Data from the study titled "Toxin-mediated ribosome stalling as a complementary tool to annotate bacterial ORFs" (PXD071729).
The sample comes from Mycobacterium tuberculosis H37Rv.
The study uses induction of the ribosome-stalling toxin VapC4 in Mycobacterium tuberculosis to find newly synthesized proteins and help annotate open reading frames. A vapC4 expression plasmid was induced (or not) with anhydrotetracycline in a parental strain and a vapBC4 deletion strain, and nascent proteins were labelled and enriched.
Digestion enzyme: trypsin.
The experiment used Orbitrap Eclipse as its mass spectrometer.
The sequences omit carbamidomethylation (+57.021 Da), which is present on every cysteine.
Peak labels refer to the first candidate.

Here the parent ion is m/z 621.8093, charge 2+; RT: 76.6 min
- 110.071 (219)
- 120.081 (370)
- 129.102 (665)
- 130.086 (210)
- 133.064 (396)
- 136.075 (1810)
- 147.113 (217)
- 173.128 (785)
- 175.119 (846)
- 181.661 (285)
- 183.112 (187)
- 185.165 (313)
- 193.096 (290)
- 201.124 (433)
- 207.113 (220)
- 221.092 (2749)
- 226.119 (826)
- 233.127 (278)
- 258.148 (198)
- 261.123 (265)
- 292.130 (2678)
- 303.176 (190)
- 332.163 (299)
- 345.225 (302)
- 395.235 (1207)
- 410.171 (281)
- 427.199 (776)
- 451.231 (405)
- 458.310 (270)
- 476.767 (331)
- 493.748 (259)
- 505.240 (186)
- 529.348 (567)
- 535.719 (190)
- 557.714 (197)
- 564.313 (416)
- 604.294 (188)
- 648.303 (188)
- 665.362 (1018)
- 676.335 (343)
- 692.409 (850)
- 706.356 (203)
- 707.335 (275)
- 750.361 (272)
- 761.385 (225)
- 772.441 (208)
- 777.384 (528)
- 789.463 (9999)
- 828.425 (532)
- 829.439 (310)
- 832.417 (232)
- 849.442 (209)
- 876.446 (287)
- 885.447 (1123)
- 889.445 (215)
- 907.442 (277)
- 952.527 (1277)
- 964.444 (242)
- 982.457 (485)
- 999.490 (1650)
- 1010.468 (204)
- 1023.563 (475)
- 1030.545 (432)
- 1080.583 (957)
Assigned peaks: {"175.119": "y1", "451.231": "y3", "564.313": "y4", "665.362": "y5", "828.425": "y6", "885.447": "y7", "999.490": "y8", "982.457": "y8-NH3", "226.119": "b3-H2O", "120.081": "Imm-F", "136.075": "Imm-Y"}
Best match: GSVNGYTLFER
Match probability: 0.99
Chemical formula: C55H83N15O18
Theoretical neutral mass: 1241.6041 Da
Bonds covered: 7 of 10
Organism: Mycobacterium tuberculosis
Order not fixed by the main ion series: G1-V3, F9-E10
Likely also present: YGAYPYAIAVR [z=2] - b2 221.092, b3 292.130, y3 345.225, y4 458.310, y5 529.348, y6 692.409, y7 789.463, y8 952.527, y9 1023.563, y10 1080.583